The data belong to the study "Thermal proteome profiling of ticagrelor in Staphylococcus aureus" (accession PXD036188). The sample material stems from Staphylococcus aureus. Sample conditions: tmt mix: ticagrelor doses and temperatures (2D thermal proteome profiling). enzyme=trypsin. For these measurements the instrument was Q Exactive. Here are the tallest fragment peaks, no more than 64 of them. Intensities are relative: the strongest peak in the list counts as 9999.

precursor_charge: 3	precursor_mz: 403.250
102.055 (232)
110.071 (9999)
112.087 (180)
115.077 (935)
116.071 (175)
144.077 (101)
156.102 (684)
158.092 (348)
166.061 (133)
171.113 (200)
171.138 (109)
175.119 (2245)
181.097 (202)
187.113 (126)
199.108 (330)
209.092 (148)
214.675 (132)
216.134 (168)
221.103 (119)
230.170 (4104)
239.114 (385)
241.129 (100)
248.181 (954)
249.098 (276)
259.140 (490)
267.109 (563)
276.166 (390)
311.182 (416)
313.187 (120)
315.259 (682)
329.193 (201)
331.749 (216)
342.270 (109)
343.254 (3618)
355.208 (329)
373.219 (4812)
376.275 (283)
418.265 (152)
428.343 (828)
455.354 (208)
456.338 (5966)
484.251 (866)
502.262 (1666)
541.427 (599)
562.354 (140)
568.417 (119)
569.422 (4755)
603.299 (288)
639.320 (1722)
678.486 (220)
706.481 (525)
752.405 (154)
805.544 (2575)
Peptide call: [TMT6plex]-LIIHEPTR
Confidence in the match: 0.99
Chemical formula: C52[13C]4H95N14[15N]O14
Matched intensity: 85%
Bonds covered: 7 of 7
Measured neutral mass: 1206.728 Da
Fragment assignments:
- 175.12: y1
- 276.17: y2
- 373.22: y3
- 187.11: y3^2+
- 502.26: y4
- 639.32: y5
- 752.41: y6
- 343.25: b1
- 456.34: b2
- 569.42: b3
- 706.48: b4
- 418.27: b5^2+
- 158.09: y1-17
- 259.14: y2-17
- 355.21: y3-18
- 484.25: y4-18
- 315.26: a1
- 428.34: a2
- 541.43: a3
- 678.49: a4
- 171.11: int(PT-28)
- 181.10: int(PT-18)
- 199.11: int(PT)
- 239.11: int(HE-28)
- 249.10: int(HE-18)
- 267.11: int(HE)
- 102.06: imm E
- 110.07: imm H
- 112.09: imm R-17
- 230.17: intact tag